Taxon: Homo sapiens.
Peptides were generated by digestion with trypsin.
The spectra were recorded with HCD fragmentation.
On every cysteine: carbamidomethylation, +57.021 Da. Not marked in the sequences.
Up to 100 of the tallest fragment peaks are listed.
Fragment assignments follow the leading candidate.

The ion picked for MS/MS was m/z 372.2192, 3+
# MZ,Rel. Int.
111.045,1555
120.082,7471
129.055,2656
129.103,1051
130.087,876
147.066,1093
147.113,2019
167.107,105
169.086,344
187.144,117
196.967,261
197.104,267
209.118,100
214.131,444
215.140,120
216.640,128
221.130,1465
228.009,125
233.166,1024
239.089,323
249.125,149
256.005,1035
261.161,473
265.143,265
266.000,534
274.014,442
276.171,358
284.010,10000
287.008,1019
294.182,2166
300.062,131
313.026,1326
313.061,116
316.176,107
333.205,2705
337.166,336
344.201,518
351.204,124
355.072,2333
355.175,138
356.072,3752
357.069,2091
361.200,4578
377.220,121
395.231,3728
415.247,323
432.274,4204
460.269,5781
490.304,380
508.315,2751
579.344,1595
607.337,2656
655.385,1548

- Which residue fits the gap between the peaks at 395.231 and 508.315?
  Peak-to-peak difference 113.084; matches leucine or isoleucine (L/I), residue mass 113.084.

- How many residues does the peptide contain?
  Its length is 9 residues.

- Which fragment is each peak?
  y1 at 147.113, y2 at 294.182, y3 at 395.231, y4 at 508.315, y5 at 655.385, b2 at 214.131, b3 at 361.200, b4 at 460.269, b5 at 607.337, y1-18 at 129.103, y1-17 at 130.087, y2-18 at 276.171, y3-18 at 377.220, y4-18 at 490.304, b2-17 at 197.104, a3 at 333.205, a4 at 432.274, a5 at 579.344, internal IT-28 at 187.144, internal IT at 215.140, internal TF-28 at 221.130, internal FI-28 at 233.166, internal TF at 249.125, internal FI at 261.161, F immonium at 120.082

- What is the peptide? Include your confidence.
  RGFVFITFK (very strong)

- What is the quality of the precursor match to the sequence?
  +2.0 ppm, based on a calculated m/z of 372.2184.

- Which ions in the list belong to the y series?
  y1, y2, y3, y4 and y5.